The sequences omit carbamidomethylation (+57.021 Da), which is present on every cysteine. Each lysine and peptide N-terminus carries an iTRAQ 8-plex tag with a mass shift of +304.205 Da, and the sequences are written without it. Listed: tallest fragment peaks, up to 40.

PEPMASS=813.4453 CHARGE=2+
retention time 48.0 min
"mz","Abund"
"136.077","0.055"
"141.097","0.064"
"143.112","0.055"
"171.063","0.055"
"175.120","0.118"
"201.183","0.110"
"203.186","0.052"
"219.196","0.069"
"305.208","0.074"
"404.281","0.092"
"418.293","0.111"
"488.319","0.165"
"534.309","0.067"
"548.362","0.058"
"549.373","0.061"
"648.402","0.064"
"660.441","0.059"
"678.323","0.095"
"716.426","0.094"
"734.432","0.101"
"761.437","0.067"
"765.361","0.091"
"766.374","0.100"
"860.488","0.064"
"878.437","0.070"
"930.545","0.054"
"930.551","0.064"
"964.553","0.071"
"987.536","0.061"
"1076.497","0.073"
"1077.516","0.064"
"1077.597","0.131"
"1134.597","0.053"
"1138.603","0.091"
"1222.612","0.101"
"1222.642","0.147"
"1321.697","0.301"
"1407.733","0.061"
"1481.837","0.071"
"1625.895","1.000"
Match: VEEVVYDLSIR 0.90
Calculated monoisotopic mass: 1624.8979 Da
Mass error: -13.4 ppm
Protein: Translin (Tsn, Q62348)
Residues: 205-215
Protein's organism: Mus musculus
Measured neutral mass: 1624.876 Da
Stretches of unproven order: Y6-D7, L8-I10
Annotated peaks: 136.08: immonium Y, 175.12: y1, 404.28: b1, 488.32: y4, 761.44: b4, 860.49: b5, 964.55: y8, 1138.60: b7, 1222.64: y10

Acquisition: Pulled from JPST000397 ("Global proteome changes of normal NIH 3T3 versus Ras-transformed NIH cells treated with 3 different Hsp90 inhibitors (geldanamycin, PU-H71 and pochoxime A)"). The material is from Mus musculus. Conditions of this sample: material: cultured fibroblast cells; time: 24 h treatment; medium: DMEM with 10% fetal bovine serum; mixed in run: normal NIH-3T3 and Ras-transformed NIH-3T3 cells treated with vehicle (DMSO), geldanamycin, PU-H71 or pochoxime A. Digestion of the proteins employed trypsin. Source instrument: TripleTOF 5600.